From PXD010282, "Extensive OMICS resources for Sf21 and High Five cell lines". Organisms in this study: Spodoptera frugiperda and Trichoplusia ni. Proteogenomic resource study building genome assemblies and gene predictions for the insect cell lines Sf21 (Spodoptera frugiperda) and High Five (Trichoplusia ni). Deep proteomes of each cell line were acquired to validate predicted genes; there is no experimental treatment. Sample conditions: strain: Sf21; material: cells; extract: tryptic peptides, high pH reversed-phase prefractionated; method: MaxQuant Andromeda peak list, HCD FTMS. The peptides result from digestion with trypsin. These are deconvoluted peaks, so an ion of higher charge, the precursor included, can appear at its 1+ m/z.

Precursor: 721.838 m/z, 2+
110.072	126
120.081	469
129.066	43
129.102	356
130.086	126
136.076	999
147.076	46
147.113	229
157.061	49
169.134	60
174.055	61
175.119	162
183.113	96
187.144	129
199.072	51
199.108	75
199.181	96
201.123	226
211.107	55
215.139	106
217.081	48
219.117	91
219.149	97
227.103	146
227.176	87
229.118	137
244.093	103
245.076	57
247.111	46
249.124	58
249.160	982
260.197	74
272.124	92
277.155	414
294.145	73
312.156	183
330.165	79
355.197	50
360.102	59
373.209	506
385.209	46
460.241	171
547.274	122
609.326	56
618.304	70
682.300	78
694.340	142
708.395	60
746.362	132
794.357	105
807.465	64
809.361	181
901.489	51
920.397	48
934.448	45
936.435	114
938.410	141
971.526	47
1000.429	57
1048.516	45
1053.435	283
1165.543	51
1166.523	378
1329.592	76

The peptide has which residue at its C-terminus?
Lysine (K)

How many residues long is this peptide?
The peptide is 12 residues long.

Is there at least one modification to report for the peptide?
The answer is no.

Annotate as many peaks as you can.
147.113 y1 | 373.209 y3 | 460.241 y4 | 547.274 y5 | 694.340 y6 | 809.361 y7 | 938.410 y8 | 1053.435 y9 | 1166.523 y10 | 1329.592 y11 | 277.155 b2 | 129.102 y1-H2O | 130.086 y1-NH3 | 355.197 y3-H2O | 920.397 y8-H2O | 249.160 a2 | 199.108 PE-CO internal | 201.123 LD-CO internal | 217.081 DE-CO internal | 227.103 PE internal | 229.118 LD internal | 245.076 DE internal | 272.124 SSP internal | 360.102 DED internal | 120.081 Imm-F | 136.076 Imm-Y

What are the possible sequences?
IYLDEDFSSPEK (99%)

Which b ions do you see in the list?
b2.